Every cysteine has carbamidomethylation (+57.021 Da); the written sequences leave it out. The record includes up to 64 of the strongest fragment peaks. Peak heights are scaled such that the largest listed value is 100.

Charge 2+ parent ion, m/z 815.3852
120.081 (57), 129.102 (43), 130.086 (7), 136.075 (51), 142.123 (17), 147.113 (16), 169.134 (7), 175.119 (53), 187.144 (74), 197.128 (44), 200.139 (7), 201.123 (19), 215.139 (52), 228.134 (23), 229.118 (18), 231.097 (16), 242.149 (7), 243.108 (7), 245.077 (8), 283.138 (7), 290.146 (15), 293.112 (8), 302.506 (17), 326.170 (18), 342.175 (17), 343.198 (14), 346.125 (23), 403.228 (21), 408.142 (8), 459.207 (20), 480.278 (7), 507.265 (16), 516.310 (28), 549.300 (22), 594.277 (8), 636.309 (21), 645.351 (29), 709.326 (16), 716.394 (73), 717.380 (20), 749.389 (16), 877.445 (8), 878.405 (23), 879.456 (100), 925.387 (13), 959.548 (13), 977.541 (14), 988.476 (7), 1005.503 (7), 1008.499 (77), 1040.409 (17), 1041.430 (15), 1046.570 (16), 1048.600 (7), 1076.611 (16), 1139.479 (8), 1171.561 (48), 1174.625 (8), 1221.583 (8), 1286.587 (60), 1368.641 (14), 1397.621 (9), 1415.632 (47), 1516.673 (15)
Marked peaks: y1 +R 175.119 | y2 +D 290.146 | y3 +L 403.228 | y4 +I 516.310 | y5 +E 645.351 | y6 +A 716.394 | y7 +Y 879.456 | y8 +E 1008.499 | y9 +Y 1171.561 | y10 +D 1286.587 | y11 +E 1415.632 | y12 +T 1516.673 | b2 +LT 215.139 | b4 +ED 459.207 | y11-H2O 1397.621 | b2-H2O 197.128 | b3-H2O 326.170 | a2 187.144 | LD-CO internal 201.123 | LD internal 229.118 | TE internal 231.097 | ED internal 245.077 | YE internal 293.112 | TED internal 346.125 | EDY internal 408.142 | Imm-Y 136.075
Candidates, best first:
#1 LTEDYEYAEILDR | firm
Calculated monoisotopic mass: 1628.7570 Da | Error: -0.7 ppm | Backbone bonds with an ion: 12 of 12 | Observed mass: 1628.756 Da | Order taken from the database: none
Likely interfering peptide: NGAVRPLPATVFSEQQIEQGFR, 3+, precursor 815.43. Ions: b3 243.108 | b4 342.175 | y4 507.265 | y5 636.309 | y6 749.389 | y7 877.445 | y8 1005.503 | y10 1221.583

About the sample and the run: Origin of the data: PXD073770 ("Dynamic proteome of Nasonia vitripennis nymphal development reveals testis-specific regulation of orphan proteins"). Sampled organism(s): Nasonia vitripennis. Protein cleavage by trypsin. Instrument: Q Exactive HF.